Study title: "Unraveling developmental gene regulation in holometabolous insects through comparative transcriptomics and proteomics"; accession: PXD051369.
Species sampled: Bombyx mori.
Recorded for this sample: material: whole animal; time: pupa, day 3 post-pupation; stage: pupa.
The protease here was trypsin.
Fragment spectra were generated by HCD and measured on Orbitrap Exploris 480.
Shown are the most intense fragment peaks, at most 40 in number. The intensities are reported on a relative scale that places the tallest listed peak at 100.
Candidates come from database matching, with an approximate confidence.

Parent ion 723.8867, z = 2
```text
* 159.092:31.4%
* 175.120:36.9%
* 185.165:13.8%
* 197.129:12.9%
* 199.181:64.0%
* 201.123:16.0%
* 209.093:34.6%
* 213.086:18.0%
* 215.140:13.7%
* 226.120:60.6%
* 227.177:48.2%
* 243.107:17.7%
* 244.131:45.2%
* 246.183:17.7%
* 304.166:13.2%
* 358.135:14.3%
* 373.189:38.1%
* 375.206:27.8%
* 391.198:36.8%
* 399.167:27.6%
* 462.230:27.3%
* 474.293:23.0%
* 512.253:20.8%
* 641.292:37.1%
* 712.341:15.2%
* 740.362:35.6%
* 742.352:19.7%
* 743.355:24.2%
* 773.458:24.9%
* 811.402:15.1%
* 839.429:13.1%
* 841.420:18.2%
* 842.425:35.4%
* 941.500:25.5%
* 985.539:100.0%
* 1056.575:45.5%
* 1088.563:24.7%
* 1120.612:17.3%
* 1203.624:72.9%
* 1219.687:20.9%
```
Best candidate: DKFAPDWIEVVK
Match probability: 0.99
Next best: none in contention
Calculated monoisotopic mass: 1445.7555 Da | Error: +2.3 ppm | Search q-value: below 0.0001 | Protein: Hemolin (A0A8R2M820) | Species: Bombyx mori
Matched peaks: 159.092 Imm-W | 213.086 PD internal | 226.120 b2-H2O+ | 244.131 b2+ | 246.183 y2+ | 373.189 b3-H2O+ | 391.198 b3+ | 399.167 PDW internal | 462.230 b4+ | 474.293 y4+ | 512.253 PDWI internal | 641.292 PDWIE internal | 740.362 PDWIEV internal | 773.458 y6+ | 985.539 y8+ | 1056.575 y9+